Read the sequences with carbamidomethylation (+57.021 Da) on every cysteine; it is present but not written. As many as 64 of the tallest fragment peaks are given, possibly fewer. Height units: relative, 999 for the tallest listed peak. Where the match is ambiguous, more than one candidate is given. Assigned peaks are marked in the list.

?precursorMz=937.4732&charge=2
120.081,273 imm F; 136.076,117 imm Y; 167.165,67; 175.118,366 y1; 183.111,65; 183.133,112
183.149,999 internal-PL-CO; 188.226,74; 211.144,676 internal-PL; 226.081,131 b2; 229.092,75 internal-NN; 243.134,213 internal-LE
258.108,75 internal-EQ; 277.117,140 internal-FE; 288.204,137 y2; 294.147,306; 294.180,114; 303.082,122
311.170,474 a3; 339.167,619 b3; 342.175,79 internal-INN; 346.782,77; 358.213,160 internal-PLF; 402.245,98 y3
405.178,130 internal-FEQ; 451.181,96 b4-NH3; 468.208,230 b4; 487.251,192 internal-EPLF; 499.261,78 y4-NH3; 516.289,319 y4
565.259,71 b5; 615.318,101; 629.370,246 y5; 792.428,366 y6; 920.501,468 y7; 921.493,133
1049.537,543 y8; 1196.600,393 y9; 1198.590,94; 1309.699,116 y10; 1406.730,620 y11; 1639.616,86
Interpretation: [-17.0265]-QNLEPLFEQYINNLR [99%]
Mods: cyclisation to pyroglutamate on the N-terminus
Precursor mass error: -2.8 ppm
Explained intensity: 86%
Bonds covered: 13 of 14
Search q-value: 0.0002
Measured neutral mass: 1872.932 Da
Residues the ladder does not order: Q1-N2

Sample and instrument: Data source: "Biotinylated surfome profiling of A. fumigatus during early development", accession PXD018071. Organism: Aspergillus fumigatus CEA10. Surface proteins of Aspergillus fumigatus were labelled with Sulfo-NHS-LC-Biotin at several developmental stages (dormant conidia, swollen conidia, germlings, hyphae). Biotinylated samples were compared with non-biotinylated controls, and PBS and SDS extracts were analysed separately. Sample conditions: strain: CEA10; extract: SDS buffer extract. Proteins were cut into peptides with trypsin. The instrument used was Q Exactive HF.